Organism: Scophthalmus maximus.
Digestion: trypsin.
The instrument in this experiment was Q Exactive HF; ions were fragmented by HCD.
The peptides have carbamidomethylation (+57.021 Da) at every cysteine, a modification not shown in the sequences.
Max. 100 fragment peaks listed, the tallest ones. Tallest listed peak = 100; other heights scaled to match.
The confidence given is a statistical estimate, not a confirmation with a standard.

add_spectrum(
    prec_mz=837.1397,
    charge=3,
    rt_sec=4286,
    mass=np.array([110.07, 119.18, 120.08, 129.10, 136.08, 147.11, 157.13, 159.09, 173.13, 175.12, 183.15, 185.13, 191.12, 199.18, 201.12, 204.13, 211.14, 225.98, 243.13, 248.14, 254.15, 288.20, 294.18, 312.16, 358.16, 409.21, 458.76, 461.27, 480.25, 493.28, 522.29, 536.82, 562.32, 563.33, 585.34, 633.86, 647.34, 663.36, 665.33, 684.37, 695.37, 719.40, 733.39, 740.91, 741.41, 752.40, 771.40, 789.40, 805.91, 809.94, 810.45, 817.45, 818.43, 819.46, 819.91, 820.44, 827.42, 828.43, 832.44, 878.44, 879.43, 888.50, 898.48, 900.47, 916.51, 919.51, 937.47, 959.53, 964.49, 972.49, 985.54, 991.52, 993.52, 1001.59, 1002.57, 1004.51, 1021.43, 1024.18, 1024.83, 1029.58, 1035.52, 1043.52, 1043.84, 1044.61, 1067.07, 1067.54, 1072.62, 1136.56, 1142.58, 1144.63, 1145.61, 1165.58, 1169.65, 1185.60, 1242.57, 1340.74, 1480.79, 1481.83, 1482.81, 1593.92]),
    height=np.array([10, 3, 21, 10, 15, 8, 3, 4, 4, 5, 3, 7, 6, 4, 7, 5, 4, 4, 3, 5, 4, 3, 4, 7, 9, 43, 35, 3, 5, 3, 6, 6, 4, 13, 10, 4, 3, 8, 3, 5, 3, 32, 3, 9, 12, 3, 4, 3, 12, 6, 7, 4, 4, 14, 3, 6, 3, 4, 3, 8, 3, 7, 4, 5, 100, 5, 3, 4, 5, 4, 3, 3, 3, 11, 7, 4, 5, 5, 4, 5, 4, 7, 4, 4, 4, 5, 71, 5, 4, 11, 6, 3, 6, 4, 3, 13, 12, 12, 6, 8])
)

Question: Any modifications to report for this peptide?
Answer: No, none to report.

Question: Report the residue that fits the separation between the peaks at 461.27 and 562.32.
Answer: The spacing comes out at 101.05. That corresponds to threonine (T), residue mass 101.05.

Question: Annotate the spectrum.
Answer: 110.07 is imm. H, 129.10 is y1-H2O, 147.11 is y1, 157.13 is a2, 173.13 is int. VT-CO, 183.15 is int. PL-CO, 185.13 is b2, 201.12 is int. VT, 204.13 is y2, 211.14 is int. PL, 254.15 is int. PGV, 294.18 is int. PPV, 312.16 is int. PVD, 409.21 is int. PPVD, 458.76 is y10 2+, 461.27 is y5, 522.29 is int. PPVDI, 536.82 is b11 2+, 562.32 is y6, 563.33 is b6, 585.34 is b12 2+, 633.86 is b13 2+, 663.36 is y7, 719.40 is y15 2+, 740.91 is b15 2+, 741.41 is b15 2+ 13C, 819.46 is y9, 916.51 is y10, 1001.59 is b10, 1029.58 is y11, 1072.62 is b11, 1144.63 is y12, 1169.65 is b12, 1340.74 is y14, 1593.92 is b16

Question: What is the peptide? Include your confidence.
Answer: LAGAIHPLLDAPPVDIPGVTTGSLGK, secure, 99%